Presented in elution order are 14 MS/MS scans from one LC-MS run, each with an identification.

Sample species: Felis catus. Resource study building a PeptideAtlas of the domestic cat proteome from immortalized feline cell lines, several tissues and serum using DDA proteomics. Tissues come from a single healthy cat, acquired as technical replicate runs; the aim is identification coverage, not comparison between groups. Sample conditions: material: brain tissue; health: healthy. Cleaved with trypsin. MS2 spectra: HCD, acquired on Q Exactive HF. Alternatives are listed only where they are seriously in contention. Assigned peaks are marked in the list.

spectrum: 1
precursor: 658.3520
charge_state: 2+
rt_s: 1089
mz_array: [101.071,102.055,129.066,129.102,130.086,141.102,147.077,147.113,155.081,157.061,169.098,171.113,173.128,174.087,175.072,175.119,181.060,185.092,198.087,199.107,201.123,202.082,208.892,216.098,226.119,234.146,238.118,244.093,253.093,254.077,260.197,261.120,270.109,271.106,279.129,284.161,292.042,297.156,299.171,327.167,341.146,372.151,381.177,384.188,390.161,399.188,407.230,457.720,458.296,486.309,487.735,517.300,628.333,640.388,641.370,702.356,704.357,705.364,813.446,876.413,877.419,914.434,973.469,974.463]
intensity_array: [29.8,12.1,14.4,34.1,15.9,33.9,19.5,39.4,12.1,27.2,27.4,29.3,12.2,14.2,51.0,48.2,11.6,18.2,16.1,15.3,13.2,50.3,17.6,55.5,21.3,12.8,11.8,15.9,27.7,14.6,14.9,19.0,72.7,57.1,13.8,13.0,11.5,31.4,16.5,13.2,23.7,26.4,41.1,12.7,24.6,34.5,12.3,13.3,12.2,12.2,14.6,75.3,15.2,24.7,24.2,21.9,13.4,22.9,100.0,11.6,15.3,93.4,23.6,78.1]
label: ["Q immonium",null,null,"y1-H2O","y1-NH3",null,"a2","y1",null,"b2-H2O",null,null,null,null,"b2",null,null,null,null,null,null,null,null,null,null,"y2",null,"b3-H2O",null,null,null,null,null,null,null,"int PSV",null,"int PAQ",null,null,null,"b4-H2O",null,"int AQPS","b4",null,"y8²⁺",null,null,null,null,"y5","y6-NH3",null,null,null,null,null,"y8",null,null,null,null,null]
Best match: SSSQIPAQPSVSK [99%]
PTMs: none | Bonds covered: 6 of 12 | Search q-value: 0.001 | Protein: BAT2 N-terminal domain-containing protein (PRRC2C, A0ABI7WD04) | Neutral mass: 1314.689 Da
Further peaks fit a co-eluting peptide: APGDPGDSEELAR (2+, m/z 657.30): b2 169.098, y1 175.119, b3 226.119, b4 341.146, y6 704.357, y8 876.413

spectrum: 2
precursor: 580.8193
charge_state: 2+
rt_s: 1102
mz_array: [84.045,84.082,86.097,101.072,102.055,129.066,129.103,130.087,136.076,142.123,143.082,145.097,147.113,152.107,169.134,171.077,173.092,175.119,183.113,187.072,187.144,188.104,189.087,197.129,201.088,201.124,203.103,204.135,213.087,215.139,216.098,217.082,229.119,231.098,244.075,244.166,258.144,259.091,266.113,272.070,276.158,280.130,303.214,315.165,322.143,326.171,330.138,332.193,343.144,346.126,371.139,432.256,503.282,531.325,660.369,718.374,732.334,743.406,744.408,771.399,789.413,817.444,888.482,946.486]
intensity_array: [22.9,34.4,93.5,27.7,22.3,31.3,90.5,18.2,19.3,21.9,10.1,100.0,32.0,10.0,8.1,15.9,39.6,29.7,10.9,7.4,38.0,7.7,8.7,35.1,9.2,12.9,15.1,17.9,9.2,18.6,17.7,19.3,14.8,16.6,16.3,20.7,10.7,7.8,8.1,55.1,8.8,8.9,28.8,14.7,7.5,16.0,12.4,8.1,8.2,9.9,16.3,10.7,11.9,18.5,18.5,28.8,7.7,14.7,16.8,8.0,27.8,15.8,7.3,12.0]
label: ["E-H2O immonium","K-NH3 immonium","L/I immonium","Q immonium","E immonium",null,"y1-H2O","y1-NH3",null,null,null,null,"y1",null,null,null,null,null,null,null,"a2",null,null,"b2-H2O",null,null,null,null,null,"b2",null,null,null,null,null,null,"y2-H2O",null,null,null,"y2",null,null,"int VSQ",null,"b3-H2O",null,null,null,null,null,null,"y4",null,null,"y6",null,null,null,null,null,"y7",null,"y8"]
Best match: LTEVSQNIEK [99%]
PTMs: none | Bonds covered: 6 of 9 | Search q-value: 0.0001 | Protein: Formin binding protein 1 (FNBP1, A0ABI7YEJ4) | Neutral mass: 1159.624 Da

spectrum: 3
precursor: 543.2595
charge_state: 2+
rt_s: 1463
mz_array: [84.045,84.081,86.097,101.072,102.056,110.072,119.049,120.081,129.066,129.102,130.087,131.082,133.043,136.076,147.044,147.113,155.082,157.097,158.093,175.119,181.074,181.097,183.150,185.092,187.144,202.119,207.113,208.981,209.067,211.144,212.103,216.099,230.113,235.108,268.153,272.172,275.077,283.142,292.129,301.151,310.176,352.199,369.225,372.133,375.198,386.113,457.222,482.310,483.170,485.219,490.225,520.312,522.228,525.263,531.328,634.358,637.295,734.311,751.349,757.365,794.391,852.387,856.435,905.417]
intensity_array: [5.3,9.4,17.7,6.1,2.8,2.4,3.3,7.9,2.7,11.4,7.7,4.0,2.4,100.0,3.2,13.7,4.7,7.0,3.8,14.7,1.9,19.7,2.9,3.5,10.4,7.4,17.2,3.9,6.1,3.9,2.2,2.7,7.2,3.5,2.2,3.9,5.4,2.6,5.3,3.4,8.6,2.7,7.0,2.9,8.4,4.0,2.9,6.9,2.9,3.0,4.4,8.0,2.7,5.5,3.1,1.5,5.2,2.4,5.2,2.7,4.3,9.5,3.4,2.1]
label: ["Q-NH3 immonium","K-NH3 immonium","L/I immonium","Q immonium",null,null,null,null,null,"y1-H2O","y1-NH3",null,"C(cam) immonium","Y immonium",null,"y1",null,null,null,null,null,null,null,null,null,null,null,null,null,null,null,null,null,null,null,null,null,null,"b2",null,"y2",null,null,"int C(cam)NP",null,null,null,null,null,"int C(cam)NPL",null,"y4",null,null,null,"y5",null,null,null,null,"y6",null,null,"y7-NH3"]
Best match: YQC(cam)NPLYK [99%]
PTMs: carbamidomethylation on C3 | Bonds covered: 5 of 7 | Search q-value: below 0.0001 | Neutral mass: 1084.504 Da

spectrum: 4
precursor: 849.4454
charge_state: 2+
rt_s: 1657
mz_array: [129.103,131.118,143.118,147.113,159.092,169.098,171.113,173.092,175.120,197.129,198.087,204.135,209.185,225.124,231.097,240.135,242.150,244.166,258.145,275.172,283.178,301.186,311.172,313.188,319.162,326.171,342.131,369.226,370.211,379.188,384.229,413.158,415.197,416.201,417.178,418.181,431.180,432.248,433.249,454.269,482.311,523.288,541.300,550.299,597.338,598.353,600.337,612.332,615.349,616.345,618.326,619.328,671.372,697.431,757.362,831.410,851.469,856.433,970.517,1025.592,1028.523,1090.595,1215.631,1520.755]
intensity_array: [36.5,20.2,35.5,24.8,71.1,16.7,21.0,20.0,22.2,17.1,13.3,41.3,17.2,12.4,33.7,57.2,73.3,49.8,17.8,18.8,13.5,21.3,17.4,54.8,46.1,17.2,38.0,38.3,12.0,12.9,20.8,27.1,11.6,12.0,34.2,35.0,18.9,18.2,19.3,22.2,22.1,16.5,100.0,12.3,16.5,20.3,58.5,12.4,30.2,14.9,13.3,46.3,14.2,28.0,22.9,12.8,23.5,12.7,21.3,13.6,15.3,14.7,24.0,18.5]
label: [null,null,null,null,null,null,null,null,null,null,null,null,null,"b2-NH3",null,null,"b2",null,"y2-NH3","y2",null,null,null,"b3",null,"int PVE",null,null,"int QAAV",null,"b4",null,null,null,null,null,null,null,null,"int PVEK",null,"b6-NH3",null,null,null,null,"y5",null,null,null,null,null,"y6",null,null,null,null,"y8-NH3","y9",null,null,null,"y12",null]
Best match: LQAAVGTSPTTAPVEKQ [90%]
PTMs: none | Bonds covered: 8 of 16 | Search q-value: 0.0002 | Protein: Apolipoprotein E (NOP53, A0ABI7Y5R7) | Neutral mass: 1696.876 Da

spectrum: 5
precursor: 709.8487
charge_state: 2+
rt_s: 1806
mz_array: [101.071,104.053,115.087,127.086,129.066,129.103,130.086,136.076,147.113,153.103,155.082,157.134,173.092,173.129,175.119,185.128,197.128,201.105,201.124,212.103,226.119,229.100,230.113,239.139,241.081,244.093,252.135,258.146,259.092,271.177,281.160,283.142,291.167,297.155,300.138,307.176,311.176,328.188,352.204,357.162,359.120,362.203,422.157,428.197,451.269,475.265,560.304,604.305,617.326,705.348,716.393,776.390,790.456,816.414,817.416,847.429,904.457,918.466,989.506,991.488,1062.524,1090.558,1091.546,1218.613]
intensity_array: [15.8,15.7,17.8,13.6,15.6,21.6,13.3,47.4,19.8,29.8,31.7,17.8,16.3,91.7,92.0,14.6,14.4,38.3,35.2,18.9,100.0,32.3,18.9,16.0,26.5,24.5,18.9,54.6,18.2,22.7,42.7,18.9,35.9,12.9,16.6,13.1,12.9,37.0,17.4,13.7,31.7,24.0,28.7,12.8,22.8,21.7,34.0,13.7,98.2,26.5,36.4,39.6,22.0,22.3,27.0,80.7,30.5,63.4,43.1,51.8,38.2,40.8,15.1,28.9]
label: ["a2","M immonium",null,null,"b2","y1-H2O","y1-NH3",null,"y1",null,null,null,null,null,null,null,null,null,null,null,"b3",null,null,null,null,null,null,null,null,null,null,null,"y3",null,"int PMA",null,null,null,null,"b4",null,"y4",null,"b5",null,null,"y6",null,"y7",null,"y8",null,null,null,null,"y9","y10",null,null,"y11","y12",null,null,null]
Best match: AGPMASGMVGPTASGK [99%]
PTMs: none | Bonds covered: 12 of 15 | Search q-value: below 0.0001 | Protein: G protein-regulated inducer of neurite outgrowth C-terminal domain-containing protein (GPRIN1, A0ABI7ZHQ7) | Neutral mass: 1417.683 Da

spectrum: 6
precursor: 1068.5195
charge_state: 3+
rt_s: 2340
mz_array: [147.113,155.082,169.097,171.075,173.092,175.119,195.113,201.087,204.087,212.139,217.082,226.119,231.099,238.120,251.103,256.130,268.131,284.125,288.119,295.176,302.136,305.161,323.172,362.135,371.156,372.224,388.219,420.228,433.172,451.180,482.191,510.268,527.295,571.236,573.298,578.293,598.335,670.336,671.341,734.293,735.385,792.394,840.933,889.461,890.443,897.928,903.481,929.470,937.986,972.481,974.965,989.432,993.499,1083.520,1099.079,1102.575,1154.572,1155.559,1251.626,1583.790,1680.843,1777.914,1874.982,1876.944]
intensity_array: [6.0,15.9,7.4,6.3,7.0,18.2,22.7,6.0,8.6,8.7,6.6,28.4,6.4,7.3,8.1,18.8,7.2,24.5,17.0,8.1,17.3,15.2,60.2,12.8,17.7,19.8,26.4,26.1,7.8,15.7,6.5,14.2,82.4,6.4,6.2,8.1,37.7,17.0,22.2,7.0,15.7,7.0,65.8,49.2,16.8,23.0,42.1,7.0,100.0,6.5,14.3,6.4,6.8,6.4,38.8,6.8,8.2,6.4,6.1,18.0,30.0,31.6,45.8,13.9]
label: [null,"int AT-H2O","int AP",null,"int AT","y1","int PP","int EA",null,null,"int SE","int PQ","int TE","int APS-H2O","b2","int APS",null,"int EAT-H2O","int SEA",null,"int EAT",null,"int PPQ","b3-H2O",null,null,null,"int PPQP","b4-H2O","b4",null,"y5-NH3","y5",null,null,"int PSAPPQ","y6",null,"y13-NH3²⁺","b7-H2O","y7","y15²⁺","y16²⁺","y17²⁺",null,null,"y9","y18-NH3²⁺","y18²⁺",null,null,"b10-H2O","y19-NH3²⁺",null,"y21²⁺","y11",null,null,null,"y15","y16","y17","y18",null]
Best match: YSEATEAPSAPPQPPPPQQQAQPAHAPPSAR [90%]
PTMs: none | Bonds covered: 13 of 30 | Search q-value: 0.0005 | Protein: Microtubule associated protein 6 (MAP6, A0ABI7ZTN6) | Neutral mass: 3202.537 Da

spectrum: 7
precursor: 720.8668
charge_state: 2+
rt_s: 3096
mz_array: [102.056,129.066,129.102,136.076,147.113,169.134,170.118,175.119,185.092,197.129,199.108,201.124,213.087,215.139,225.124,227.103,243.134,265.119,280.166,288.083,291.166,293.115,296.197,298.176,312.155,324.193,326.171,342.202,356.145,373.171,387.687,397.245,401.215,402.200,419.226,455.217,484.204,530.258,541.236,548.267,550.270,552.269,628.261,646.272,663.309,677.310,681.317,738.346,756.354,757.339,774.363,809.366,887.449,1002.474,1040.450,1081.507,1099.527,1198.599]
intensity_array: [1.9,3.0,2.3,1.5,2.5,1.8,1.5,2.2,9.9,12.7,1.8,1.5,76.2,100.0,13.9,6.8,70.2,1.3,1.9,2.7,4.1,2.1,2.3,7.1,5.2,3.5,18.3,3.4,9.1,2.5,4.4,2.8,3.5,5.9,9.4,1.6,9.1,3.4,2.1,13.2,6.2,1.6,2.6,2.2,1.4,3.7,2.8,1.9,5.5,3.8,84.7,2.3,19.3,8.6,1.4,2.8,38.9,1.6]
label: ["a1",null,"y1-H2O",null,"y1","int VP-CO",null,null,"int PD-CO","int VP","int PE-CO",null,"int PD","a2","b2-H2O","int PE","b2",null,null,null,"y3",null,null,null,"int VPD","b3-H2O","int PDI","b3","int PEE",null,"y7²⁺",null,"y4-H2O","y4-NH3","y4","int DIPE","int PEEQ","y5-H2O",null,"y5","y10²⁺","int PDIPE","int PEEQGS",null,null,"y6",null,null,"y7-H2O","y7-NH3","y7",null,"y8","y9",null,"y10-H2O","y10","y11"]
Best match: EIVPDIPEEQGSK [99%]
PTMs: none | Bonds covered: 10 of 12 | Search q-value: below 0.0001 | Protein: Microtubule associated protein 1A (MAP1A, A0ABI7Z5R3) | Neutral mass: 1439.719 Da

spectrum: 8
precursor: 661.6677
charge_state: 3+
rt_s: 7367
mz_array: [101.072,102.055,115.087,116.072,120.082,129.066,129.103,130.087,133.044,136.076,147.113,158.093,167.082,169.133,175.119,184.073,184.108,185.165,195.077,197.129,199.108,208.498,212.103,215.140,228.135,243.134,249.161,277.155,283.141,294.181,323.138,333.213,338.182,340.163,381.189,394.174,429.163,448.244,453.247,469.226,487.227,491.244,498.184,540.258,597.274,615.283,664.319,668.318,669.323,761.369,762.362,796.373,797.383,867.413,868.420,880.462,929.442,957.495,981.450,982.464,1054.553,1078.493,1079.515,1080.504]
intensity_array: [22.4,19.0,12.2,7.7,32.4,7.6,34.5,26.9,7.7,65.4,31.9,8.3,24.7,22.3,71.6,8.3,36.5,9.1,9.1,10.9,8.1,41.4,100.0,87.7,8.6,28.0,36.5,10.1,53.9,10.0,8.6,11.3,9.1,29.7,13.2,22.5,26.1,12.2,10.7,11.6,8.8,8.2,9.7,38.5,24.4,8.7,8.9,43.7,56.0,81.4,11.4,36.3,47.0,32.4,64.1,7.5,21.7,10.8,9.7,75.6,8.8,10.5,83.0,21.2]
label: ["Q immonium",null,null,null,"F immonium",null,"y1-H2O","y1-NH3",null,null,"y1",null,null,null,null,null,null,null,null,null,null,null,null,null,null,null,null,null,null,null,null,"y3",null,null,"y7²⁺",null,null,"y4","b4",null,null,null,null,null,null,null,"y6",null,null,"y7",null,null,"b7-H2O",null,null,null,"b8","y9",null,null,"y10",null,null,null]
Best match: IPNQFQSNPPVPTDDSVK [90%]
PTMs: none | Bonds covered: 8 of 17 | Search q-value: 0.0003 | Protein: Heme-binding protein 1 (HEBP1, A0ABI7ZAW6) | Neutral mass: 1981.981 Da

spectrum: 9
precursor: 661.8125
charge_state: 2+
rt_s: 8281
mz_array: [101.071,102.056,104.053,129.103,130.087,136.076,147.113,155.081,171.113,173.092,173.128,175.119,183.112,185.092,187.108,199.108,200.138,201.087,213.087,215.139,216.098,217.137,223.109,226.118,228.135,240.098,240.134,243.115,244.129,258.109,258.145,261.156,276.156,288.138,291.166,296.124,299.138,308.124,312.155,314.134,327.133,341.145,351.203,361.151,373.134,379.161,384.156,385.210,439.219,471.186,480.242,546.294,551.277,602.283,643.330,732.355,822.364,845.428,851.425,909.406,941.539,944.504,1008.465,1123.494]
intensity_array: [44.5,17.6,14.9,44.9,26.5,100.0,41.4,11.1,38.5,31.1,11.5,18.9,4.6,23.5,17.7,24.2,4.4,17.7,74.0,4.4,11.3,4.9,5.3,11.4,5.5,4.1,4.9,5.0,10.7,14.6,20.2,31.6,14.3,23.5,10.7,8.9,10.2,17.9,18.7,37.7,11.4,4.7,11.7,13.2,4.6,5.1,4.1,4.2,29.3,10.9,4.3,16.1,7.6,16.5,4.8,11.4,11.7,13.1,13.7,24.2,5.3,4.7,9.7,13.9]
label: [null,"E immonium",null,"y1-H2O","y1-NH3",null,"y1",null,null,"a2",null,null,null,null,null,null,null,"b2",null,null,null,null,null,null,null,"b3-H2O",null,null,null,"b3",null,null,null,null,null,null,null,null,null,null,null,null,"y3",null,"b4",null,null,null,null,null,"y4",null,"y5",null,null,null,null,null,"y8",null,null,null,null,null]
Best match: AEGDVSNVAEGFK [99%]
PTMs: none | Bonds covered: 8 of 12 | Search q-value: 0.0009 | Protein: Ataxin-10 (ATXN10, A0ABI7Y334) | Neutral mass: 1321.610 Da
Further peaks fit a co-eluting peptide: TPDVSGYYYEK (2+, m/z 661.30): b2 199.108, y2 276.156, b3 314.134, y3 439.219, y4 602.283, y6 822.364, y8 1008.465, y9 1123.494

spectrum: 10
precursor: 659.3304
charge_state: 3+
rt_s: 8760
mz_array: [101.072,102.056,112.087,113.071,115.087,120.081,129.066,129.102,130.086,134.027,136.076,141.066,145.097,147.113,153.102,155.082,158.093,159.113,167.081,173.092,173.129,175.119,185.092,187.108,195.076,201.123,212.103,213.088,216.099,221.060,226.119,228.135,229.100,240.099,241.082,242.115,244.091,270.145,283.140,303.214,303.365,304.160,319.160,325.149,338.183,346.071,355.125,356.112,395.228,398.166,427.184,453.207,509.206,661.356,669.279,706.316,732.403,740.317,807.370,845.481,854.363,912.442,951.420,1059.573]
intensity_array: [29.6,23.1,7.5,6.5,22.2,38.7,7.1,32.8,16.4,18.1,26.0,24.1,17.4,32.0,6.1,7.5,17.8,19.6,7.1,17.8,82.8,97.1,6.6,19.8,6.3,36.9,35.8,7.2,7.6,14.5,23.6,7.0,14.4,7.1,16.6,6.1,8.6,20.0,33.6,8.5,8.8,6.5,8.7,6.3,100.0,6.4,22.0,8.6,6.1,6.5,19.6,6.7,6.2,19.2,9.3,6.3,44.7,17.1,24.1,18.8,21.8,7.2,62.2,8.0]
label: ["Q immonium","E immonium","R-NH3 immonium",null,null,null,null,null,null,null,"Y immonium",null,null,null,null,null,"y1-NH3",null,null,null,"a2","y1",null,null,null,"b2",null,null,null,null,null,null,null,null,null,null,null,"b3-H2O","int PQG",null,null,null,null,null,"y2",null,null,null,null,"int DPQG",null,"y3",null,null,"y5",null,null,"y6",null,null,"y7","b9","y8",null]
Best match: SLSVQDPQGLPNASEDYR [90%]
PTMs: none | Bonds covered: 9 of 17 | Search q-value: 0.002 | Protein: non-specific serine/threonine protein kinase (STK39, A0ABI7Z1A7) | Neutral mass: 1974.969 Da

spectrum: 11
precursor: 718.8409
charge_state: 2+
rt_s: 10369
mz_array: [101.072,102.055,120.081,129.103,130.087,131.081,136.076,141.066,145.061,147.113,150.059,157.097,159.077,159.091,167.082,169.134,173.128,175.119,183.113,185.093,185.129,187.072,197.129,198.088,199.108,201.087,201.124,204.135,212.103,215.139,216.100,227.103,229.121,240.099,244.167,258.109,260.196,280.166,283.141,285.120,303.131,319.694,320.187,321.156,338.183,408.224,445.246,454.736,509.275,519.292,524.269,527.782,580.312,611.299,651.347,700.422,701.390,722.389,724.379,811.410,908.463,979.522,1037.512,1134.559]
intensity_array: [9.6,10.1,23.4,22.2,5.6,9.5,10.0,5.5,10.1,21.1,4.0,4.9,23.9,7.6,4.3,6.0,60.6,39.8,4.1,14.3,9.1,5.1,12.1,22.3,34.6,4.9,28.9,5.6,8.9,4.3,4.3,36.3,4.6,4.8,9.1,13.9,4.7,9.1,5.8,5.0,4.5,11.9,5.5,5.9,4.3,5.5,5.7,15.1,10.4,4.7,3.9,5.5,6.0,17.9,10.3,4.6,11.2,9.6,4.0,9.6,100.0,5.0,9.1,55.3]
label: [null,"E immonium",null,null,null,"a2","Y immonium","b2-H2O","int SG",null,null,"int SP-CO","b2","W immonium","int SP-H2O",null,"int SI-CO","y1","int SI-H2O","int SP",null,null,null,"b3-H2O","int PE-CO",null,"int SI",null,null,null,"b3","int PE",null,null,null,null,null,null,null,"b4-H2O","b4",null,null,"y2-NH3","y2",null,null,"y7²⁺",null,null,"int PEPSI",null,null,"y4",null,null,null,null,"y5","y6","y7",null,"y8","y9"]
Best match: ASGSPEPSISWYR [99%]
PTMs: none | Bonds covered: 10 of 12 | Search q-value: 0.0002 | Protein: Neural cell adhesion molecule 2 (NCAM2, A0ABI7WEP8) | Neutral mass: 1435.667 Da

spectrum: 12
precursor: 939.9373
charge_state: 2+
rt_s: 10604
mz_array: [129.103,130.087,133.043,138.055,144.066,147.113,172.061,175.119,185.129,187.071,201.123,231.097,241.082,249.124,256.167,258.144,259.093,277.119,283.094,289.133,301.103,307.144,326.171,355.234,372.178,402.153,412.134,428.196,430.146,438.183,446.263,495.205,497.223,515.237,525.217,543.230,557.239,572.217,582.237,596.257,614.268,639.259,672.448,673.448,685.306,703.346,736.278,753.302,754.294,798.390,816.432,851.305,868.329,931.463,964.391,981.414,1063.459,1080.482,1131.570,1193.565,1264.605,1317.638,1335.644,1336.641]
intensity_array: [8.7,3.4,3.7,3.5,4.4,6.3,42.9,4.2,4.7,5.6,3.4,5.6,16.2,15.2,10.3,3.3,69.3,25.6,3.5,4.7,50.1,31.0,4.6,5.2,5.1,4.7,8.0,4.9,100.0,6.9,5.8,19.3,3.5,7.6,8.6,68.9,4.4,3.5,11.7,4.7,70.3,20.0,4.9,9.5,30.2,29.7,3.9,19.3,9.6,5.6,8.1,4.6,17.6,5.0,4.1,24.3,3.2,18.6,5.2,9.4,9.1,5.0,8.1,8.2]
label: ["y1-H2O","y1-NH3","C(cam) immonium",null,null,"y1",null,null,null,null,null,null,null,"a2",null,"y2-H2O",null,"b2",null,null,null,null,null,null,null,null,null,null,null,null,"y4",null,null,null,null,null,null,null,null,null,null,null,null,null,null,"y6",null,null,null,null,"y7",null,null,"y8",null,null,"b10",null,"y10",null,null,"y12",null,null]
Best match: FEVGEGESLDLPC(cam)GLEK [90%]
PTMs: carbamidomethylation on C13 | Bonds covered: 8 of 16 | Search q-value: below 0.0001 | Protein: peptidylprolyl isomerase (FKBP4, A0ABI7Z705) | Neutral mass: 1877.860 Da

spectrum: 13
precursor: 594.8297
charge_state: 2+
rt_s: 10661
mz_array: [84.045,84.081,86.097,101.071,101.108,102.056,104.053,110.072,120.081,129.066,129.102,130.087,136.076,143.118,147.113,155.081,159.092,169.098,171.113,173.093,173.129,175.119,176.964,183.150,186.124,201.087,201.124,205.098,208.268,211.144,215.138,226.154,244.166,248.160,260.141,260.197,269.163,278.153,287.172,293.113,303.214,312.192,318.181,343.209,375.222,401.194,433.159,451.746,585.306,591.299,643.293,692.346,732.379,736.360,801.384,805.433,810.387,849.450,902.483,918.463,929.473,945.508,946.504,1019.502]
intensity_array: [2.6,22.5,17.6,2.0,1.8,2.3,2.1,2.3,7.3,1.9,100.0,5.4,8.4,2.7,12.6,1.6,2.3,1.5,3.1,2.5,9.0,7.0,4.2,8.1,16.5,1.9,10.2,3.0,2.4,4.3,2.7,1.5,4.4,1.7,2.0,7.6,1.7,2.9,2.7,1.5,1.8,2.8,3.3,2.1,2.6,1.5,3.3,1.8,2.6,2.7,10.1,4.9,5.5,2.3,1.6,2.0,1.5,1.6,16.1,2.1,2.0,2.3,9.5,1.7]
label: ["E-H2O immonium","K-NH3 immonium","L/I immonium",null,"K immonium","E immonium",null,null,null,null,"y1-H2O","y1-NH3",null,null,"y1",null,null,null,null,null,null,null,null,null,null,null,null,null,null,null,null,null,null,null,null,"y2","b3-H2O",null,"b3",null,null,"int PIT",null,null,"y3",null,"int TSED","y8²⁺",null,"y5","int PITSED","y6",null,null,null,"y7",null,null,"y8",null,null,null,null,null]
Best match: TGKPITSEDIK [99%]
PTMs: none | Bonds covered: 7 of 10 | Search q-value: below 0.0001 | Protein: ATP-dependent 6-phosphofructokinase (PFKM, A0ABI8AH60) | Neutral mass: 1187.645 Da

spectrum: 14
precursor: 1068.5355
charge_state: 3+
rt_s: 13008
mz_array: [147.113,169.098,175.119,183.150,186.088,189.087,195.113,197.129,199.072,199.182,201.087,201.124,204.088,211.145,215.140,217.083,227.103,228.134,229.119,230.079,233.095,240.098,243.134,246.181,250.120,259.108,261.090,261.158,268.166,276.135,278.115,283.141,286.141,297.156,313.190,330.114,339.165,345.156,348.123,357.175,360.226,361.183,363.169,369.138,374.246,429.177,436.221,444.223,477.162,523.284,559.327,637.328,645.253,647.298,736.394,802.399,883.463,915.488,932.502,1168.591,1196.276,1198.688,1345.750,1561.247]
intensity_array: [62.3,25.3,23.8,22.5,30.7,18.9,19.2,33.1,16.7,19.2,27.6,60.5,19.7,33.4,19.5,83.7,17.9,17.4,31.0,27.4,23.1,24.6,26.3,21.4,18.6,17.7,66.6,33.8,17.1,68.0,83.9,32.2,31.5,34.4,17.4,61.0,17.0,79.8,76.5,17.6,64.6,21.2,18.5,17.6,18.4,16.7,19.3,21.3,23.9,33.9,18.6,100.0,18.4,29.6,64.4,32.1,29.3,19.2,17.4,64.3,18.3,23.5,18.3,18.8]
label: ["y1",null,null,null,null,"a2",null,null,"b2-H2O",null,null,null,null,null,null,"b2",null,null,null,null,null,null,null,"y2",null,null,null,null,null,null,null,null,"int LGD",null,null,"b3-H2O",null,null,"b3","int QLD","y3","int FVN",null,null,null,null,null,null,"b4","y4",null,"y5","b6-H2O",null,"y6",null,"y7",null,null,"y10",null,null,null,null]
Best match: SEMESVLAQLDNYGQQELGDLFVNYNVK [90%]
PTMs: none | Bonds covered: 11 of 27 | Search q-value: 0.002 | Neutral mass: 3202.585 Da